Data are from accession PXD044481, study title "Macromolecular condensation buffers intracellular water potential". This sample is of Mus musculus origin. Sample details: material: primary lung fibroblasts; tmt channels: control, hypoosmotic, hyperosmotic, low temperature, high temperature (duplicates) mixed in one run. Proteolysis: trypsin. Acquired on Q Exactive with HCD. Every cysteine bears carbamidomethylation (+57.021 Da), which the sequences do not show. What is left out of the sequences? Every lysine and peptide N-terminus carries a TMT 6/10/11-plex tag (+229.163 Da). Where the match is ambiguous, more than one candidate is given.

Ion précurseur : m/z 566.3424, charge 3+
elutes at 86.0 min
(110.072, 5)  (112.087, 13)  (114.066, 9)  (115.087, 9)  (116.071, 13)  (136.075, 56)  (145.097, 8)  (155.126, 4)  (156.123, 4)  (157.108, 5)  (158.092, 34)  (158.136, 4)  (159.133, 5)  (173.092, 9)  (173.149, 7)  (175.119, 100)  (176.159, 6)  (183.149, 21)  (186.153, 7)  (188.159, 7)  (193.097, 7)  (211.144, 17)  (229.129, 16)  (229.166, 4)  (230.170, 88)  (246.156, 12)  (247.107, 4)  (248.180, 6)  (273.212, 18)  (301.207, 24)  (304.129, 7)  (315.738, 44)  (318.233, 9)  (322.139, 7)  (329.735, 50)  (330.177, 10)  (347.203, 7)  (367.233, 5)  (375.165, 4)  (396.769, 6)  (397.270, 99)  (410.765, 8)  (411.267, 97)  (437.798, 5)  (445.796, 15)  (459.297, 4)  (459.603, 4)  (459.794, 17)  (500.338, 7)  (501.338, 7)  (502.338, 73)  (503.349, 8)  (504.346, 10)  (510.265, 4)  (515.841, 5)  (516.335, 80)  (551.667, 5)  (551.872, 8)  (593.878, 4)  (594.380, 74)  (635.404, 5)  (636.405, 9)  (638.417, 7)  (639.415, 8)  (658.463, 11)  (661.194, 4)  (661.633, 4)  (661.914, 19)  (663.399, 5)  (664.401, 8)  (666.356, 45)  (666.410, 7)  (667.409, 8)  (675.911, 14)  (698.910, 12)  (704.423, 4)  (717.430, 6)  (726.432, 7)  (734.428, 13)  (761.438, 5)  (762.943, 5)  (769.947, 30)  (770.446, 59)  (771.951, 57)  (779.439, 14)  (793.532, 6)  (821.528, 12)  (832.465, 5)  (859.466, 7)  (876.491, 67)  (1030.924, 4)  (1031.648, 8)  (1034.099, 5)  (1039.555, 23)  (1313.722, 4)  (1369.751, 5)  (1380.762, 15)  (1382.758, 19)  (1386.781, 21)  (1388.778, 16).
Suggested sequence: AKYPIVGYTAR
Estimated confidence: 0.99
Modified residues: only the fixed ones; Mass error: -1.4 ppm; Matched intensity: 56%; Bonds covered: 9 of 10; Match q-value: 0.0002; Protein: Neudesin (Nenf, Q9CQ45); Protein's organism: Mus musculus; Neutral mass: 1696.005 Da
Fragment assignments:
112.09: Imm-R-NH3
136.08: Imm-Y
145.10: TA-CO internal
157.11: y_1-H2O
158.09: y_1-NH3
173.09: TA internal
175.12: y_1
183.15: PI-CO internal
211.14: PI internal
229.13: y_2-NH3
230.17: cleaved tag
246.16: y_2
273.21: a_1
301.21: b_1
304.13: GYT-H2O internal
322.14: GYT internal
329.74: b_2++
330.18: y_3-NH3
347.20: y_3
367.23: PIVG internal
411.27: b_3++
459.79: b_4++
510.27: y_4
516.34: b_5++
594.38: b_7++
658.46: b_2
666.36: y_6
675.91: b_8++
698.91: y_10++
717.43: b_9-H2O++
726.43: b_9++
779.44: y_7
793.53: a_3
821.53: b_3
859.47: y_8-NH3
876.49: y_8
1039.56: y_9